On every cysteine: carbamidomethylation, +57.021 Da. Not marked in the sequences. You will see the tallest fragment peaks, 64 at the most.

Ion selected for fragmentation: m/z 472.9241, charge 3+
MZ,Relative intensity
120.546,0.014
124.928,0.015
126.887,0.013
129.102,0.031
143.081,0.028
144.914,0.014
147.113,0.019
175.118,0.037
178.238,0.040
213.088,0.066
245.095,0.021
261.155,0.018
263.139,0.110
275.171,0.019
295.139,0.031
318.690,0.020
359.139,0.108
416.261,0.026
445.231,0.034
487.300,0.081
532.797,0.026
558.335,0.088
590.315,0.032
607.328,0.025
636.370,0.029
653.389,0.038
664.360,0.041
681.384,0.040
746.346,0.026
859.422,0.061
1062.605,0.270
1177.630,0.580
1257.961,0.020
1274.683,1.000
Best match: AAPDVQAALAALQR with a sodium ion in place of a proton (+21.982 Da) (unlocalised) 0.90
Protein's organism: Trichoplusia ni
Matched peaks: 143.081 b2, 175.118 y1, 416.261 y3, 487.300 y4, 558.335 y5, 664.360 y13-H2O++, 746.346 b8, 859.422 b9, 1177.630 y11, 1274.683 y12

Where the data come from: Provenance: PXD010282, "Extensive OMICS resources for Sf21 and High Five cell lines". The study's record names Spodoptera frugiperda and Trichoplusia ni. Digestion was done with trypsin. Multiply charged fragments may be listed at their singly charged m/z, since the data were charge-deconvoluted.